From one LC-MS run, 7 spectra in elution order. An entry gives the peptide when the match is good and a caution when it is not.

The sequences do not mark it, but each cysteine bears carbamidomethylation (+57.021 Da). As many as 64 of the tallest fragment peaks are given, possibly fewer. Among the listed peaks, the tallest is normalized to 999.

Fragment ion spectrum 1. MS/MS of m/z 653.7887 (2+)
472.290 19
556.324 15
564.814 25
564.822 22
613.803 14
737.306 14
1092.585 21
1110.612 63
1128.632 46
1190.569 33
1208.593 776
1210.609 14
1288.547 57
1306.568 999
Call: S(ph)RSRTS(ph)PVTR (speculative, 25%); alternatively SRS(ph)RTS(ph)PVTR (speculative, 15%); alternatively SRSRT(ph)S(ph)PVTR (speculative, 10%); alternatively another sequence or form (tentative, 50%)
Annotated peaks for the first candidate: precursor = 1306.568, y4 = 472.290, b6-98 = 737.306

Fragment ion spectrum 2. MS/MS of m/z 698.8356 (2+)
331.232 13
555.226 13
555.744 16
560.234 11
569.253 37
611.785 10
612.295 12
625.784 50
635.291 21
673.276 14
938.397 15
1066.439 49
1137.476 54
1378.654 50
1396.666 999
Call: ATY(ph)REHVEAIK (good, 85%); alternatively another sequence or form (speculative, 15%)
Modified residues: phosphorylation on Y3
Chemical formula: C58H94N17O21P
Explained intensity: 86%
Annotated peaks: precursor = 1396.666, b9 = 1137.476, b10^2+ = 625.784, b8 = 1066.439, y3 = 331.232, b9-18^2+ = 560.234

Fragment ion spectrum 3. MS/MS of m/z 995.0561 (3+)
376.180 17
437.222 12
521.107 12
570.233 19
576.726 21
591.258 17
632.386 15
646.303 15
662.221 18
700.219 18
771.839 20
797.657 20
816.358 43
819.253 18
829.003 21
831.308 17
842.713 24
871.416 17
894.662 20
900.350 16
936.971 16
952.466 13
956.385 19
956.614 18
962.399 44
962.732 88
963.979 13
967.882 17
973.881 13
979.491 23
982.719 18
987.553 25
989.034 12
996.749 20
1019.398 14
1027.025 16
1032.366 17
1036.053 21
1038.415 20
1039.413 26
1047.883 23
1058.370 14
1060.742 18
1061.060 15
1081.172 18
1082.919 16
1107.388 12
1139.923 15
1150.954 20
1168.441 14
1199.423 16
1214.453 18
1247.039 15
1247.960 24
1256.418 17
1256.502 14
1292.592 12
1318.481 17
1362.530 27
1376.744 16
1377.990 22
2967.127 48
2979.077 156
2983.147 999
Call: MEIDESNAGS(ph)SKEEAGETS(ph)PADESGAPK (speculative, 35%); alternatively MEIDESNAGSS(ph)KEEAGETS(ph)PADESGAPK (speculative, 35%); alternatively MEIDESNAGSSKEEAGET(ph)S(ph)PADESGAPK (speculative, 5%); alternatively another sequence or form (speculative, 25%)
Annotated peaks for the first candidate: precursor = 2983.147, precursor-98^3+ 13C = 962.732, precursor-98^3+ = 962.399, y10 13C = 1039.413, y24^2+ = 1247.960, y10 = 1038.415, y11^2+ = 570.233, y9 = 871.416, y21^2+ = 1082.919, y22^2+ = 1139.923, y25-98^2+ = 1256.502, precursor-18^3+ = 989.034

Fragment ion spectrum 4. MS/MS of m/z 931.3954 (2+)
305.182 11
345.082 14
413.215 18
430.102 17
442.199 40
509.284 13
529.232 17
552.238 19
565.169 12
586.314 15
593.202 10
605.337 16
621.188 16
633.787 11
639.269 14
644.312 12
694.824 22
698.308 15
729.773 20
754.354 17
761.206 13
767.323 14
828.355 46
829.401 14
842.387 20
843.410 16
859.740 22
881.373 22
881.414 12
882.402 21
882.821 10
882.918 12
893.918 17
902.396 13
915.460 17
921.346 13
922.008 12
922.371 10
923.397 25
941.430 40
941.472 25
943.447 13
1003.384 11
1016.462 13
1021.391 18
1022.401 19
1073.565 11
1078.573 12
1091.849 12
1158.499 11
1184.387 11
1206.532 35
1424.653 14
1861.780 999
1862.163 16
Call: YT(ph)EFYHVPTHSDASK (tentative, 55%); alternatively Y(ph)TEFYHVPTHSDASK (speculative, 30%); alternatively another sequence or form (speculative, 15%)
Annotated peaks for the first candidate: y9 = 941.472, y12^2+ = 694.824, precursor-98^2+ = 882.402, y8 = 842.387, b4 = 621.188, b2 = 345.082, y6 = 644.312, y3 = 305.182, precursor-18^2+ = 922.371

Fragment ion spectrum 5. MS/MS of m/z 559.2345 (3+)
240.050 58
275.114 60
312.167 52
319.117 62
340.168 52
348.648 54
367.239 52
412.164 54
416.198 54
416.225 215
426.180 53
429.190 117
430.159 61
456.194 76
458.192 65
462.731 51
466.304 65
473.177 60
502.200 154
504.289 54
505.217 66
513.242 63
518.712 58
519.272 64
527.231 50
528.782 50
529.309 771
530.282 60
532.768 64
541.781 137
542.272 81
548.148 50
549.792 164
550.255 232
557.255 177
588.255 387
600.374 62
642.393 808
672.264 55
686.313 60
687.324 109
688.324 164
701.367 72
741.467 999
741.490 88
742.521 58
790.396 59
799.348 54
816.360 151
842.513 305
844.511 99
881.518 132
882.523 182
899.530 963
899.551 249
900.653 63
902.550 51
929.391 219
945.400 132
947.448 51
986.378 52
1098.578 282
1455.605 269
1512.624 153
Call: Y(ph)GIYAVENEHMNR (fair, 75%); alternatively YGIY(ph)AVENEHMNR (speculative, 15%)
Annotated peaks for the first candidate: y9^2+ = 550.255, y7 = 929.391, y4 = 557.255, y11^2+ = 688.324, y7-18^2+ = 456.194, y5 = 686.313

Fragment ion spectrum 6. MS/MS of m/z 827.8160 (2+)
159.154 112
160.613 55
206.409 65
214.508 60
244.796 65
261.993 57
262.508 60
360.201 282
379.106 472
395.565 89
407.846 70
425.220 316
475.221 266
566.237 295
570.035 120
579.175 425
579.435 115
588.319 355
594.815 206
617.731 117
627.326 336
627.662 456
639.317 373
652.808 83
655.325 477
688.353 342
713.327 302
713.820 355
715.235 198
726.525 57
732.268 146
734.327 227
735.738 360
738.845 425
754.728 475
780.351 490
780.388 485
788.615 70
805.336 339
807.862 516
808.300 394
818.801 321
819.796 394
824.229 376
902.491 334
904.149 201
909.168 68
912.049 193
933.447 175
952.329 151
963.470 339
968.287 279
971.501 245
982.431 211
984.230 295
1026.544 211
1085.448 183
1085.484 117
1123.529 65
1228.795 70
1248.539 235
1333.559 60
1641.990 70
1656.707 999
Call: YY(ph)YSDNFFDGQR (fair, 75%); alternatively Y(ph)YYSDNFFDGQR (speculative, 10%); alternatively YYY(ph)SDNFFDGQR (speculative, 5%)
Annotated peaks for the first candidate: a2 = 379.106, precursor-18^2+ = 818.801, y3 = 360.201, y4 = 475.221, y10 = 1248.539, y9 = 1085.448

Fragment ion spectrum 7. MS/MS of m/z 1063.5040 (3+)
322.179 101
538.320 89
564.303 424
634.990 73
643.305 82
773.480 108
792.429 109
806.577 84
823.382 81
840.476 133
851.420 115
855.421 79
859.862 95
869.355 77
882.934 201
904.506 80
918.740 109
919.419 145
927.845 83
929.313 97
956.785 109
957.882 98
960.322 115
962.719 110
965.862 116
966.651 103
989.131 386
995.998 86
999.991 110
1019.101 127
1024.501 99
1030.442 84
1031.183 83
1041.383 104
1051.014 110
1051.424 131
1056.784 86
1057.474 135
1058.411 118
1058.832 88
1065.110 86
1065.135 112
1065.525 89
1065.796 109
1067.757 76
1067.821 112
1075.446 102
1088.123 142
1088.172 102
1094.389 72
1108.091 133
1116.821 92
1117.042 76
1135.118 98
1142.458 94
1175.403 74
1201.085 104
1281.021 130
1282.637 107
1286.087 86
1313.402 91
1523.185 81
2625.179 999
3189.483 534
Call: (pyro)-QLPLEPES(ph)PSGQVGPRPAPPQEESPSSEAK (tentative, 45%); alternatively (pyro)-QLPLEPESPS(ph)GQVGPRPAPPQEESPSSEAK (speculative, 10%); alternatively another sequence or form (tentative, 45%)
Annotated peaks for the first candidate: y25 = 2625.179, b5 = 564.303, precursor-18^3+ = 1057.474, b3 = 322.179, y20^2+ = 1024.501, b24^2+ = 1286.087, y19^2+ = 995.998, y12^2+ = 643.305

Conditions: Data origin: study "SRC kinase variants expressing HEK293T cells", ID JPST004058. The sample material stems from Homo sapiens. Enzymatic digestion was performed using trypsin.